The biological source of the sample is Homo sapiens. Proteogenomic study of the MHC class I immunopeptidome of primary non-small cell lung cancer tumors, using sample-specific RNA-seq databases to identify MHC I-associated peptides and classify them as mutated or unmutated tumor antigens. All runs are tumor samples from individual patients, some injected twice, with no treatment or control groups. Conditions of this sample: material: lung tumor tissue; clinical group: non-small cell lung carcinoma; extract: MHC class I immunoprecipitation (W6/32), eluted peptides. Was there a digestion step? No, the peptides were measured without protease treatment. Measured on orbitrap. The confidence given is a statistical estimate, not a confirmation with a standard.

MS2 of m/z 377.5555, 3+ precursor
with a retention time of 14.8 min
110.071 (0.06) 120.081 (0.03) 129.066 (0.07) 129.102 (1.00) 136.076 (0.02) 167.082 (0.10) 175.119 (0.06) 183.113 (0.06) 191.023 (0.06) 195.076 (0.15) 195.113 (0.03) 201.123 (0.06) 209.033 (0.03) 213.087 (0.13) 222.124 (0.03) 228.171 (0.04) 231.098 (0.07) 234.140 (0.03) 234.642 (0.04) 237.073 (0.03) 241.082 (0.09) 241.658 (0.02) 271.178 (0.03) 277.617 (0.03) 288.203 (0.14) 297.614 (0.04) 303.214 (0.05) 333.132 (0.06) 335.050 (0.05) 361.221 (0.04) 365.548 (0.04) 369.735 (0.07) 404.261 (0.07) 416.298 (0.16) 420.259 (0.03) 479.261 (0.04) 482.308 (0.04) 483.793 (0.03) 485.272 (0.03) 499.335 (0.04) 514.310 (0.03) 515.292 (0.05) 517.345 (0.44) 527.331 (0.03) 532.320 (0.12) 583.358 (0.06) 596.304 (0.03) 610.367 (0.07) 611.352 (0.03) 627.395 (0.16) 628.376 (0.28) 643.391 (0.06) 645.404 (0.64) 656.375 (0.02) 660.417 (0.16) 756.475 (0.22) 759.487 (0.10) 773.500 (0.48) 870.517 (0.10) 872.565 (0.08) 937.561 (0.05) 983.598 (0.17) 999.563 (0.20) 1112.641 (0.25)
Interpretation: EEVKQTKRL 0.99
Mods: none; Formula: C48H87N15O16; Theoretical neutral mass: 1129.6455 Da; Precursor mass error: -0.8 ppm; Bond coverage: 7 of 8; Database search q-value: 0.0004; Protein: ATP-binding cassette sub-family G member 1 (ABCG1, P45844); Protein positions: 373-381; Neutral mass: 1129.645 Da; Order taken from the database: none
Fragment ions:
288.203 → y2+
416.298 → y3+
517.345 → y4+
645.404 → y5+
773.500 → y6+
872.565 → y7+
999.563 → b8+
271.178 → y2-NH3+
499.335 → y4-H2O+
627.395 → y5-H2O+
628.376 → y5-NH3+
756.475 → y6-NH3+
983.598 → y8-H2O+
241.082 → b2-H2O+
596.304 → b5-H2O+
231.098 → a2+
228.171 → int(VK)
485.272 → int(EVKQ)
514.310 → int(QTKR)